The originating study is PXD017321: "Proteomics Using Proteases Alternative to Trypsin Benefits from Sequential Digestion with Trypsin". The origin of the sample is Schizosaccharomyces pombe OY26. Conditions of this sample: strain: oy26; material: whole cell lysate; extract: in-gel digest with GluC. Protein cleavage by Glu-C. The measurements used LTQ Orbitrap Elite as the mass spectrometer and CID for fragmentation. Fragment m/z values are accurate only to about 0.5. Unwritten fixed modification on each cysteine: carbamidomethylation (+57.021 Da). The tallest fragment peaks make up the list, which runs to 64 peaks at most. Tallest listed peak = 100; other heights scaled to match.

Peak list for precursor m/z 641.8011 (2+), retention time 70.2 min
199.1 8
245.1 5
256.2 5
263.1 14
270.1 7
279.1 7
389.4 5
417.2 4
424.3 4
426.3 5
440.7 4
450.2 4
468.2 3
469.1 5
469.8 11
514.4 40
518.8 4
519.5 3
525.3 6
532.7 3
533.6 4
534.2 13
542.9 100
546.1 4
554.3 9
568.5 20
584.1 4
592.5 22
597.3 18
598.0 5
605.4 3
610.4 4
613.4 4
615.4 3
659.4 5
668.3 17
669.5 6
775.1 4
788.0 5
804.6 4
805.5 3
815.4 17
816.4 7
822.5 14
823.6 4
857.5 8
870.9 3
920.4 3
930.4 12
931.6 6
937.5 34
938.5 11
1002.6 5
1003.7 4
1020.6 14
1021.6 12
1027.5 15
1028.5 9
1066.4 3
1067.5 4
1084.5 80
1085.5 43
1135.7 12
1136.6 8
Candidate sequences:
1. VVGPDFNKYDE (confidence 99%)
Modifications: none
Calculated monoisotopic mass: 1281.5877 Da
Precursor mass error: -0.1 ppm
Cleavages seen: 10 of 10
Source protein: Probable deoxyhypusine synthase (SPBC1271.04c, O94337)
Residues: 24-34
Taxon: Schizosaccharomyces pombe
Observed mass: 1281.588 Da
Residues the ladder does not order: none
Explained peaks: 199.1 [b2], 245.1 [y2-18], 256.2 [b3], 263.1 [y2], 426.3 [y3], 450.2 [b5-18], 468.2 [b5], 514.4 [y8^2], 542.9 [y9^2], 554.3 [y4], 568.5 [b10^2], 592.5 [y10^2], 597.3 [b6-18], 615.4 [b6], 668.3 [y5], 669.5 [y5 13C], 815.4 [y6], 816.4 [y6 13C], 857.5 [b8], 930.4 [y7], 931.6 [y7 13C], 1002.6 [b9-18], 1020.6 [b9], 1027.5 [y8], 1028.5 [y8 13C], 1066.4 [y9-18], 1067.5 [y9-17], 1084.5 [y9], 1085.5 [y9 13C], 1135.7 [b10], 1136.6 [b10 13C]